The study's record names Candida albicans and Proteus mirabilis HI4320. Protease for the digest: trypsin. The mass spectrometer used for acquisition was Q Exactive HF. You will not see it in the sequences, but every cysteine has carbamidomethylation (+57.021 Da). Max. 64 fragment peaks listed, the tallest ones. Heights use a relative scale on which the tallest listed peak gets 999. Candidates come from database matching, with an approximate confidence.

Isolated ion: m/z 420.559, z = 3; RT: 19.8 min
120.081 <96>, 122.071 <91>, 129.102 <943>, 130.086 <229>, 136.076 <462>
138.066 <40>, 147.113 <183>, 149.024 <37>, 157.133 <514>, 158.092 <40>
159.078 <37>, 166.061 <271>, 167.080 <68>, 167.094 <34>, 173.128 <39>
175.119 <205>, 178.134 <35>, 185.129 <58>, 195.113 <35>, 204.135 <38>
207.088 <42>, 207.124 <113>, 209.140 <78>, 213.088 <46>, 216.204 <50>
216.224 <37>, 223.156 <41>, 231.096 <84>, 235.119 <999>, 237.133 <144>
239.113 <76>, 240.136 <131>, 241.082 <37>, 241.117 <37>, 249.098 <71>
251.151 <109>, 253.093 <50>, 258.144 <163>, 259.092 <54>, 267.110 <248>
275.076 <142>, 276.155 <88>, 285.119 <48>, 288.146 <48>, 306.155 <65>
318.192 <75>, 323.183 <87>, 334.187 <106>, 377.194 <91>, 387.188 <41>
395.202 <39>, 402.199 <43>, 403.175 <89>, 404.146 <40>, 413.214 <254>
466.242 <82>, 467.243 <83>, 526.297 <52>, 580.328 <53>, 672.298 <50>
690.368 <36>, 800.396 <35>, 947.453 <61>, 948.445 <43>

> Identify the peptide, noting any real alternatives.
AIKEEYLHEK
Confidence: high, 99%

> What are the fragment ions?
129.102 is y1-H2O, 157.133 is a2, 136.076 is immonium Y, 413.214 is y3, 130.086 is y1-NH3, 147.113 is y1, 258.144 is y2-H2O, 276.155 is y2, 947.453 is y7, 185.129 is b2, 526.297 is y4, 387.188 is int KEE, 395.202 is y3-H2O, 800.396 is y6-H2O

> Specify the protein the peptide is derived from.
Phosphoenolpyruvate-protein phosphotransferase (ptsI, B4EZR7, Proteus mirabilis), residues 241 to 250.

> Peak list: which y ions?
y1, y2, y3, y4 and y7.